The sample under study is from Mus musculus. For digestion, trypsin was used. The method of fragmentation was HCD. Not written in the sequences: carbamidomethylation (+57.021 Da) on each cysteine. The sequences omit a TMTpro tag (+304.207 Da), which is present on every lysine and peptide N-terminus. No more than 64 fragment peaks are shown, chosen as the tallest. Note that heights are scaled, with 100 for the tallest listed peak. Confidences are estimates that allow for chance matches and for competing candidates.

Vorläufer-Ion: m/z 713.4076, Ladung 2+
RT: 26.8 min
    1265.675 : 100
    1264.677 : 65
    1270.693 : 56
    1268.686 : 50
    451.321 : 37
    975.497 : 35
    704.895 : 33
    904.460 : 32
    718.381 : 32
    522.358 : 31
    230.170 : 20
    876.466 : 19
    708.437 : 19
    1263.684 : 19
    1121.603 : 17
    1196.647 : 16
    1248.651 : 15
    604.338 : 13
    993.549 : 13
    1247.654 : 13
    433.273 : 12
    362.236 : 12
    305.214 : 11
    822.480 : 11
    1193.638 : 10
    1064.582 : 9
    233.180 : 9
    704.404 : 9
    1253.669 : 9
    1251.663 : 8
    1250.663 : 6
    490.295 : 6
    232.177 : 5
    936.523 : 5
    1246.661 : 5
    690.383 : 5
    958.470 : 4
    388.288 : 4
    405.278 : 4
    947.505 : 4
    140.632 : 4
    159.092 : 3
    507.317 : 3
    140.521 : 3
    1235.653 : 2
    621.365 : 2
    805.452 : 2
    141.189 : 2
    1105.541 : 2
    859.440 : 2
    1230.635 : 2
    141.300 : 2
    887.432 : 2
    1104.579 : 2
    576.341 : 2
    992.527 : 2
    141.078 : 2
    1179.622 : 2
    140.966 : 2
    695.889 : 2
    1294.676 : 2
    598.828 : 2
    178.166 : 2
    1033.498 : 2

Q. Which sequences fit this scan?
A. GAGNNWAK 0.99

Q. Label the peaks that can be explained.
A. 451.321 (y1), 975.497 (b7), 704.895 (p-NH3++), 904.460 (b6), 718.381 (b5), 522.358 (y2), 876.466 (a6), 708.437 (y3), 604.338 (b4), 993.549 (y6), 433.273 (b2), 362.236 (b1), 305.214 (whole tag), 822.480 (y4), 1064.582 (y7), 704.404 (p-H2O++), 490.295 (b3), 936.523 (y5), 690.383 (a5), 958.470 (b7-NH3), 405.278 (a2), 947.505 (a7), 159.092 (imm. W), 805.452 (y4-NH3), 887.432 (b6-NH3), 576.341 (a4)